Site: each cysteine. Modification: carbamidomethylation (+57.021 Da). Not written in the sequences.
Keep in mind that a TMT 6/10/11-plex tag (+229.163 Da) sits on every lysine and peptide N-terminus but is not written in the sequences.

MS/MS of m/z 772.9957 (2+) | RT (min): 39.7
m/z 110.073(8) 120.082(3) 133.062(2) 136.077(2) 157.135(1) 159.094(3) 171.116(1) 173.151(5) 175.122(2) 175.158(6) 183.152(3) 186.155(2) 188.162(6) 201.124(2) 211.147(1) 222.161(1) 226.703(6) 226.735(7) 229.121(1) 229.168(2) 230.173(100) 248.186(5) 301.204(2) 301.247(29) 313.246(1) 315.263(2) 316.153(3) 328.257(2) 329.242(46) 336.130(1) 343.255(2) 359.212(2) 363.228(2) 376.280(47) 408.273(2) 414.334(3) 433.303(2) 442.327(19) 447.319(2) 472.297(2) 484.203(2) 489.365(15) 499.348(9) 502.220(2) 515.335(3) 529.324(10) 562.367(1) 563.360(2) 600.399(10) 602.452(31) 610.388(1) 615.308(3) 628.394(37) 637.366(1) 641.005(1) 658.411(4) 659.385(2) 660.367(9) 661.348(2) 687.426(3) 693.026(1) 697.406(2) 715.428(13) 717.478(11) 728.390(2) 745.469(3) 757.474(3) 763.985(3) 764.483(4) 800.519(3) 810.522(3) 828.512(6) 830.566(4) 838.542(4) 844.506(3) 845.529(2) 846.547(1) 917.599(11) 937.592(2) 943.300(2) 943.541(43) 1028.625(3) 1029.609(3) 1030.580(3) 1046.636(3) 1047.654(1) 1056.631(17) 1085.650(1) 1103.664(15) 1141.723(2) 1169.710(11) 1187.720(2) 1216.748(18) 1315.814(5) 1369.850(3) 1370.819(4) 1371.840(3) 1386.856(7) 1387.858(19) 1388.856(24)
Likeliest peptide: VLGESLDLIK, probability 0.99
Mods: only the fixed ones
Formula: C65[13C]8H127N13[15N]2O20
Monoisotopic mass: 1543.9591 Da
Mass error: +11.5 ppm
Bonds covered: 9 of 9
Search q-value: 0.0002
Observed mass: 1543.977 Da
Ion assignments:
171.12	internal LG
201.12	internal SL
229.12	internal LD
230.17	tag ion
301.25	a(1)+
316.15	internal SLD
329.24	b(1)+
376.28	y(1)+
414.33	a(2)+
442.33	b(2)+
489.37	y(2)+
499.35	b(3)+
600.40	a(4)+
602.45	y(3)+
610.39	b(4)-H2O+
628.39	b(4)+
687.43	a(5)+
715.43	b(5)+
717.48	y(4)+
763.99	precursor-H2O++
764.48	precursor-NH3++
800.52	a(6)+
828.51	b(6)+
830.57	y(5)+
917.60	y(6)+
943.54	b(7)+
1028.63	y(7)-H2O+
1029.61	y(7)-NH3+
1046.64	y(7)+
1047.65	y(7)+ isotope
1056.63	b(8)+
1085.65	y(8)-H2O+
1103.66	y(8)+
1141.72	a(9)+
1169.71	b(9)+
1216.75	y(9)+

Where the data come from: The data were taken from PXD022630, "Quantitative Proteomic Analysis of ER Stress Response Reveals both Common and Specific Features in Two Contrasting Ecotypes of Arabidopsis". The sample analysed here came from Arabidopsis thaliana. Experimental condition: material: whole seedlings. Protease used: trypsin. Acquisition details: instrument Q Exactive, fragmentation HCD.